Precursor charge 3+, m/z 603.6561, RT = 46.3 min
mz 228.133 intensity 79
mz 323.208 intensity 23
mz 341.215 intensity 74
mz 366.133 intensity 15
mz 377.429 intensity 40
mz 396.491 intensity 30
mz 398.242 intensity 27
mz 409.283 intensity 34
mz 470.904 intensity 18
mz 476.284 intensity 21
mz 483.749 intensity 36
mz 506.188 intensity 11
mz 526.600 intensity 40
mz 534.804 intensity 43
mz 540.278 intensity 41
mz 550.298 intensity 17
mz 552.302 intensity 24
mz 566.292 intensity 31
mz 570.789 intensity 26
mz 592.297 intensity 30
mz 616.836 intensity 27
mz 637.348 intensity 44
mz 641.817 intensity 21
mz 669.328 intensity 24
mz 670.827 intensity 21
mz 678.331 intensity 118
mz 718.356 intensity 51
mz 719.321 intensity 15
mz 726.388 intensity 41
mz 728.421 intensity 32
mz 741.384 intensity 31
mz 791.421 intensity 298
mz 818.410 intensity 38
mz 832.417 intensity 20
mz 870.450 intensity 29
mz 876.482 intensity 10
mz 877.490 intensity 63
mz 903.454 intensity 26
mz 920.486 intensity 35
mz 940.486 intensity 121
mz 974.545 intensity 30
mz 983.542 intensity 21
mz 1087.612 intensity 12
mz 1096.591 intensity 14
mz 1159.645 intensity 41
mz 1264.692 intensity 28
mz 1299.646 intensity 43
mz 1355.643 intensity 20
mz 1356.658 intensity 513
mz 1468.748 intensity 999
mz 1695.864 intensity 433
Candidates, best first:
1. INLIGDDKGGLYLFDR (0.99)
PTMs: none
Elemental formula: C82H129N21O25
Precursor error: -0.2 ppm
Bond coverage: 8 of 15
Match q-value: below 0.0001
Precursor neutral mass: 1807.946 Da
Order not shown by the fragments: G5-D7, G9-L11, L13-R16
Marked peaks: 228.13: b2; 323.21: b3-H2O; 341.22: b3; 483.75: b10-NH3²⁺; 534.80: y9²⁺; 550.30: y4; 669.33: y12-H2O²⁺; 678.33: y12²⁺; 741.38: b7; 791.42: y14²⁺; 940.49: y8; 1096.59: b11; 1355.64: y12; 1468.75: y13; 1695.86: y15

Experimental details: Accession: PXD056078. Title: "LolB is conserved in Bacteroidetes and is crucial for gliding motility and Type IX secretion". Organism: Flavobacterium johnsoniae. Digestion enzyme: trypsin. Instrument used: timsTOF Pro.